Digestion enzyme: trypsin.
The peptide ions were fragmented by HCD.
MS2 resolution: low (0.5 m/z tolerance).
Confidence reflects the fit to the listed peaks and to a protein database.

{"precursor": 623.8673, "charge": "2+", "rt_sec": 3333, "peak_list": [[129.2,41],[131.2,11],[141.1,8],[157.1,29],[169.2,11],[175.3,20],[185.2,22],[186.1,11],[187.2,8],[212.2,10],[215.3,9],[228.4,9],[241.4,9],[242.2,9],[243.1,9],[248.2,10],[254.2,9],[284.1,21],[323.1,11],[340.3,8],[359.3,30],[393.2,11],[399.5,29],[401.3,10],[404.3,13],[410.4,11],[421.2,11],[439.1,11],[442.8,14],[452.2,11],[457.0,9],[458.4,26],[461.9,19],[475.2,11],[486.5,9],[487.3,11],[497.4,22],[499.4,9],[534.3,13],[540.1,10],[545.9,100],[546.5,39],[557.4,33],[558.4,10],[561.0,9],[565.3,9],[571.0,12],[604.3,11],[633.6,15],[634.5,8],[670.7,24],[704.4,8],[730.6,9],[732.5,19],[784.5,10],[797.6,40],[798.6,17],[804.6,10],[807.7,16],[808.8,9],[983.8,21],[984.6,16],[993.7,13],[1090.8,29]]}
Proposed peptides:
1. GVPADHIVAIVR (99%)
Molecular formula: C56H95N17O15; Matched intensity: 38%; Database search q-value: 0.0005; Organism: Deinococcus radiodurans; Observed mass: 1245.720 Da; Order taken from the database: G1-V2, A9-V11
Fragment assignments:
mz,ion
129.2,a2
157.1,b2
175.3,y1
254.2,b3
458.4,y4
461.9,y8^2
497.4,y9^2
545.9,y10^2
557.4,y5
558.4,y5 M+1
670.7,y6
807.7,y7
808.8,y7 M+1
993.7,y9
1090.8,y10